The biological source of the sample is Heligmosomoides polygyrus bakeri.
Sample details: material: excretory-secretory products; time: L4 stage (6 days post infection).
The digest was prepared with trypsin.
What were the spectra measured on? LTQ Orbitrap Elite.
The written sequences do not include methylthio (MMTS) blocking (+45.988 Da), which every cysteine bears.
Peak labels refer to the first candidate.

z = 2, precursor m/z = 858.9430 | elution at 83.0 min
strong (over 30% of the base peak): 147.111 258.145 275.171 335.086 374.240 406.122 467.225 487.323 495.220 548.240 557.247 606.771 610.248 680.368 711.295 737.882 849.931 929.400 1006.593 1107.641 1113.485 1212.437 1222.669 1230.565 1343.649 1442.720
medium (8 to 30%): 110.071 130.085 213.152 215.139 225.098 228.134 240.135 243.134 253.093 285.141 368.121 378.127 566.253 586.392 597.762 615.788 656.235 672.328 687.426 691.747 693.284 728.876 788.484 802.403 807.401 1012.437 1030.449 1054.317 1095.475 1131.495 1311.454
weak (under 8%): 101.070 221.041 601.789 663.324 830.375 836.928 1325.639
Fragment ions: 849.931 (p-H2O++), 374.240 (y(3)), 275.171 (y(2)), 737.882 (y(13)++), 680.368 (y(12)++), 1343.649 (b(12)), 258.145 (y(2)-NH3), 557.247 (b(10)-H2O++), 1230.565 (b(11)), 610.248 (b(5)), 487.323 (y(4)), 1222.669 (y(11)), 1107.641 (y(10)), 1442.720 (b(13)), 929.400 (b(8)), 147.111 (y(1)), 711.295 (b(6)), 1113.485 (b(10)-H2O), 1006.593 (y(9)), 467.225 (a(4)), 495.220 (b(4)), 615.788 (b(11)++), 672.328 (b(12)++), 1131.495 (b(10)), 802.403 (y(14)++), 228.134 (int. VQ), 788.484 (y(7)), 566.253 (b(10)++), 253.093 (int. DH), 1030.449 (b(9)), 728.876 (y(13)-H2O++), 1012.437 (b(9)-H2O), 586.392 (y(5)), 368.121 (int. DHD), 110.071 (immonium H), 130.085 (y(1)-NH3), 243.134 (b(2)), 693.284 (b(6)-H2O), 215.139 (a(2)), 225.098 (int. DH-CO), 1325.639 (b(12)-H2O), 101.070 (immonium Q), 663.324 (b(12)-H2O++)
Top candidate: LEDHDTFATTVIVQK
Confidence: 99%
Close rivals: -
Molecular formula: C76H121N19O26
Theoretical neutral mass: 1715.8730 Da
Precursor mass error: -0.9 ppm
Explained intensity: 77%
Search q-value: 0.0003
Neutral mass: 1715.871 Da
Order not shown by the fragments: F7-A8